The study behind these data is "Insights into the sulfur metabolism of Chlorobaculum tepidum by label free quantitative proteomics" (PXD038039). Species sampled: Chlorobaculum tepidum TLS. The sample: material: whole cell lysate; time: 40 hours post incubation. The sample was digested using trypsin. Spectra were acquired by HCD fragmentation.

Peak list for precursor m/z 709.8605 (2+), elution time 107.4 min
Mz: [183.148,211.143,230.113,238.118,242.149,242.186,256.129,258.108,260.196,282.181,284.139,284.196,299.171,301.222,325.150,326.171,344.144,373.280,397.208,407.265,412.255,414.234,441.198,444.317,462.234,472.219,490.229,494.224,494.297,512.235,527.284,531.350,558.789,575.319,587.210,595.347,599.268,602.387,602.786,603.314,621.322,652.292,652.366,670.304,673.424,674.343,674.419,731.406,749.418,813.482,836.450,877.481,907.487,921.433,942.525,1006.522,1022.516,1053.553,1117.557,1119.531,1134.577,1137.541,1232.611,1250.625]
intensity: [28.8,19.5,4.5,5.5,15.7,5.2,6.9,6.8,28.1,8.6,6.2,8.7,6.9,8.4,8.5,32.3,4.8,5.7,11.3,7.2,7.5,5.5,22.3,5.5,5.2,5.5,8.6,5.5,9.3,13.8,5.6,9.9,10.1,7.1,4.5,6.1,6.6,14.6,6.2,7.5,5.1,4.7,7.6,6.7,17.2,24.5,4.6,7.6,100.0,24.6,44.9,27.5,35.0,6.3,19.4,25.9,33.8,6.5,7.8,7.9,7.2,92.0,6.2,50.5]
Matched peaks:
ion	m/z
y2 +LK	260.196
y3 +F	407.265
y4 +S	494.297
y5 +T	595.347
y6 +G	652.366
y7 +P	749.418
y8 +S	836.450
y9 +A	907.487
y10 +D	1022.516
y11 +D	1137.541
y12 +L	1250.625
y13^2+ +P	674.343
b3 +APL	282.181
b4 +D	397.208
b5 +D	512.235
b7 +AS	670.304
y2-H2O	242.186
y7-H2O	731.406
y11-H2O	1119.531
y12-H2O	1232.611
b5-H2O	494.224
b7-H2O	652.292
int PL-CO	183.148
int PL	211.143
int ASP-H2O	238.118
int ASP	256.129
int PLD	326.171
int LDD	344.144
int PLDD	441.198
int PGTSF	490.229
int PLDDAS	599.268
int PGTSFL	603.314
Proposed sequence: APLDDASPGTSFLK (prob. 99%)
Precursor mass error: -1.7 ppm
Explained intensity: 68%
Bond coverage: 12 of 13
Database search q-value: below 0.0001
Protein's organism: Chlorobaculum tepidum
Measured neutral mass: 1417.706 Da
Likely co-fragmented peptide: LGLQEGM(+15.99)AASAIIK [z=2] - b3 284.196, y3 373.280, b4 412.255, y4 444.317, y5 531.350, y6 602.387, y7 673.424, y9 877.481, y10 1006.522, y11 1134.577